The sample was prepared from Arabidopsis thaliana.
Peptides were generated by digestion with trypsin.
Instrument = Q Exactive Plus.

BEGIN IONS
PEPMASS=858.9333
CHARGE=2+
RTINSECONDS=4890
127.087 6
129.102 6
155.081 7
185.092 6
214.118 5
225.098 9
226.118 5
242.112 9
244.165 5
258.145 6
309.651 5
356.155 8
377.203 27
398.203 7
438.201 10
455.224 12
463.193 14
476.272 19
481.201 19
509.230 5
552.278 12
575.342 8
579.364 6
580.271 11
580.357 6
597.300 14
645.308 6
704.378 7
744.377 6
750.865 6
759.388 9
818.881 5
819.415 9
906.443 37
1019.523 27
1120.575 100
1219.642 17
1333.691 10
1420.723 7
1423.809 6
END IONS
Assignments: 127.09: GP-CO internal, 129.10: y1-H2O, 155.08: GP internal, 185.09: PS internal, 214.12: NV internal, 226.12: AGP internal, 242.11: GPS internal, 258.15: y2-H2O, 356.16: GPSN internal, 377.20: y3, 398.20: PSNV internal, 476.27: y4, 481.20: b6-NH3, 552.28: y10-NH3++, 575.34: y5, 580.27: b7-NH3, 597.30: b7, 704.38: y6, 759.39: y14++, 819.42: y7, 906.44: y8, 1019.52: y9, 1120.58: y10, 1219.64: y11, 1333.69: y12, 1420.72: y13
Likeliest peptide: AAGPSNVTLSDEVVTEK (0.99)
Chemical formula: C72H121N19O29
Error: -3.3 ppm
Matched intensity: 80%
Cleavages seen: 12 of 16
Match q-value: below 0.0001